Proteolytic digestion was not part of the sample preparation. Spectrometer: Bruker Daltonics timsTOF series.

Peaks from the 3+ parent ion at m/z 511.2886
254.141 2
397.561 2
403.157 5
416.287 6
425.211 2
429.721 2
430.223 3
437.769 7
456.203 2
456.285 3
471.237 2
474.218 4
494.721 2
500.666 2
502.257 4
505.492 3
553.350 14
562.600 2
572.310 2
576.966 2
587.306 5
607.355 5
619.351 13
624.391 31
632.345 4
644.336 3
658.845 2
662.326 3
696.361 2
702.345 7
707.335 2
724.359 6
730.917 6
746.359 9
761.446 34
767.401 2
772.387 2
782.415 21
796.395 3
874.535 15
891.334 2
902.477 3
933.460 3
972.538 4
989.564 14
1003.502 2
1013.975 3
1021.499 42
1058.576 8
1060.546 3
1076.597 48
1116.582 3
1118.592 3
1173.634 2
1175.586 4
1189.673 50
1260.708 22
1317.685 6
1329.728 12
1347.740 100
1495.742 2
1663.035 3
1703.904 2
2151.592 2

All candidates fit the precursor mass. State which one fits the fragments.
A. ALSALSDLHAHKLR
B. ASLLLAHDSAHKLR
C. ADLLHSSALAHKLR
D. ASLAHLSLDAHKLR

Answer: A

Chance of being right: 0.99
Fragment ions:
mz,ion
416.287,y3
553.350,y4
624.391,y5
761.446,y6
874.535,y7
437.769,y7 2+
989.564,y8
1076.597,y9
1189.673,y10
1260.708,y11
1347.740,y12
730.917,y13 2+
456.285,b5
1116.582,b11
607.355,y5-NH3
972.538,y8-NH3
1058.576,y9-H2O
1329.728,y12-H2O